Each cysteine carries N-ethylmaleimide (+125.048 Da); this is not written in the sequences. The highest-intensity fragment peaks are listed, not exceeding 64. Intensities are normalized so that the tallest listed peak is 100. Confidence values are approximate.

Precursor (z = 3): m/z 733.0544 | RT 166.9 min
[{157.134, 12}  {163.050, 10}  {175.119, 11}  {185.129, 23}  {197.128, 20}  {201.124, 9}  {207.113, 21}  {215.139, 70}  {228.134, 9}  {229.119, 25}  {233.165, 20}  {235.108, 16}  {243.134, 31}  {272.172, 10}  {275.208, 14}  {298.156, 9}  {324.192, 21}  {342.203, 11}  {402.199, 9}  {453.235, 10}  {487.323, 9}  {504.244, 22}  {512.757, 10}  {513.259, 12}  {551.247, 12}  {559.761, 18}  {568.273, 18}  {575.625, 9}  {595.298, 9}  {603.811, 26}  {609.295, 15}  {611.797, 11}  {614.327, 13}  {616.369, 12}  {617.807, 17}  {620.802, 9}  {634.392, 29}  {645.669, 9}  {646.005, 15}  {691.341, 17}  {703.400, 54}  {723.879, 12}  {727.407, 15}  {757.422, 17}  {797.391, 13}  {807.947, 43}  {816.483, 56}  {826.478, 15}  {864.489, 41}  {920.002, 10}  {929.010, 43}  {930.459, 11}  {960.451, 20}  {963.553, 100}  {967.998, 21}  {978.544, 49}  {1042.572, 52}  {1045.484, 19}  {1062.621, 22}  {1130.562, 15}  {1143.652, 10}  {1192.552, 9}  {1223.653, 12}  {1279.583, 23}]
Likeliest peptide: KGTDKTFNDQVFLSELNLK
Conf.: 90%
PTMs: none; Chemical formula: C98H157N25O32; Calculated mass: 2196.1426 Da; Bond coverage: 8 of 18; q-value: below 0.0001; Observed mass: 2196.141 Da
Ions assigned: y8 = 963.553, y7 = 816.483, y6 = 703.400, b9++ = 504.244, y9 = 1062.621, b10-NH3++ = 559.761, b10++ = 568.273, b11++ = 617.807, b12++ = 691.341, b11-NH3++ = 609.295, y5 = 616.369, y4 = 487.323, b4 = 402.199

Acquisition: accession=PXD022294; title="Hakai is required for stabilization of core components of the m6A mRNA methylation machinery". In terms of species, the sample is from Drosophila melanogaster. The sample: strain: S2R+; material: cells; genotype: control knockdown (lacZ dsRNA). Proteins were cut into peptides with trypsin. The instrument in this experiment was Q Exactive Plus; ions were fragmented by HCD.